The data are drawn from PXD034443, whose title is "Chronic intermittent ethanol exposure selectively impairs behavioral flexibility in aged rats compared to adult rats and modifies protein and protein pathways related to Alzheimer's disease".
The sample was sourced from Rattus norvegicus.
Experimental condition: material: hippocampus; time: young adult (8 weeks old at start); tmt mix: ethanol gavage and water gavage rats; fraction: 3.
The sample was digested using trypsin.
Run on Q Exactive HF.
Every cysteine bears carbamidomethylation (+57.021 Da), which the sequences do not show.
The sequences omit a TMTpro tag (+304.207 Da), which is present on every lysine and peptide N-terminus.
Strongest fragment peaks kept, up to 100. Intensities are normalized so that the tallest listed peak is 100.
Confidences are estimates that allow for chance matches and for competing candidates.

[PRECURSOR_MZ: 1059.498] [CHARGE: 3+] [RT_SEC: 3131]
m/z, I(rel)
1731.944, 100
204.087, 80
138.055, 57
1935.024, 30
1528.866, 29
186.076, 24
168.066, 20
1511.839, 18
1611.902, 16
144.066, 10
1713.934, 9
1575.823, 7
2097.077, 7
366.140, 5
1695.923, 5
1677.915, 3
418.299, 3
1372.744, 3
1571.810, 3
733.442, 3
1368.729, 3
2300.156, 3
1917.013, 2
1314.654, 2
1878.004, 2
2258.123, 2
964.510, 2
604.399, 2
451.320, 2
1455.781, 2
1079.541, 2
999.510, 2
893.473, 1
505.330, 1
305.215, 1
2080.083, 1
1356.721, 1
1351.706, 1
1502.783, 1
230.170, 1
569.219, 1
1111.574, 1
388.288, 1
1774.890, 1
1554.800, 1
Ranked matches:
#1 LSVECAN[Glycan:HexNAc5Hex3Fuc1]K | fairly high
Mods: an N-glycan of composition HexNAc5Hex3Fuc1 on N7 | Share of listed intensity explained: 81% | From protein: Synaptophysin (Syp, P07825) | Location: 47-54 | Taxon: Rattus norvegicus | Precursor neutral mass: 3175.472 Da | Residues the ladder does not order: none
Peaks accounted for:
m/z 138.06: HexNAc fragment
m/z 144.07: HexNAc fragment
m/z 168.07: HexNAc-2H2O
m/z 186.08: HexNAc-H2O
m/z 204.09: HexNAc
m/z 305.22: intact tag
m/z 366.14: HexHexNAc
m/z 418.30: b1
m/z 451.32: y1
m/z 505.33: b2
m/z 604.40: b3
m/z 733.44: b4
m/z 893.47: b5
m/z 964.51: b6
m/z 1111.57: y7
m/z 1528.87: Y0
m/z 1731.94: Y1
m/z 1878.00: Y1+Fuc
m/z 1935.02: Y2
m/z 2097.08: Y3